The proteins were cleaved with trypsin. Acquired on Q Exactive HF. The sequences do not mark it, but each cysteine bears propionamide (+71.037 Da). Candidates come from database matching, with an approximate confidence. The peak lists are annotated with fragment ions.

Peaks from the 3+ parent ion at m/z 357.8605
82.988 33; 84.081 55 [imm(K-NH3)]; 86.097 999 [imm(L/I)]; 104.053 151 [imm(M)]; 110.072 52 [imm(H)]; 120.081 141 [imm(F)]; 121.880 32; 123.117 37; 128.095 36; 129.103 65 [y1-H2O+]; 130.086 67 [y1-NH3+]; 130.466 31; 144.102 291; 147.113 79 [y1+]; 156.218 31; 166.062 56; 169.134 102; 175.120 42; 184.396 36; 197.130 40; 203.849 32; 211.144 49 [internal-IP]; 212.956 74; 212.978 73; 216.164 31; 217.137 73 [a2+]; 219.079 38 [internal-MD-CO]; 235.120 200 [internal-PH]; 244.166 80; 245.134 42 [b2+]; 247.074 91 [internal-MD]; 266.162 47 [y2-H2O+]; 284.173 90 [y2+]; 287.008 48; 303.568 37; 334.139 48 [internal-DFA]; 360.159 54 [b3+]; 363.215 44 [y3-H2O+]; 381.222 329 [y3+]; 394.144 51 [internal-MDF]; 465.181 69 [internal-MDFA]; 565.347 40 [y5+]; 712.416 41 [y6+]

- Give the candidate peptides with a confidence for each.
  IMDFAIPHK
Probability: 99%

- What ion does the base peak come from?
  It is imm(L/I) at m/z 86.097: the immonium ion of leucine or isoleucine.

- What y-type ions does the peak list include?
  y1, y2, y3, y5 and y6.

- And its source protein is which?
  Dihydropyrimidinase (DPYS, E1BFN6), residues 135 to 143.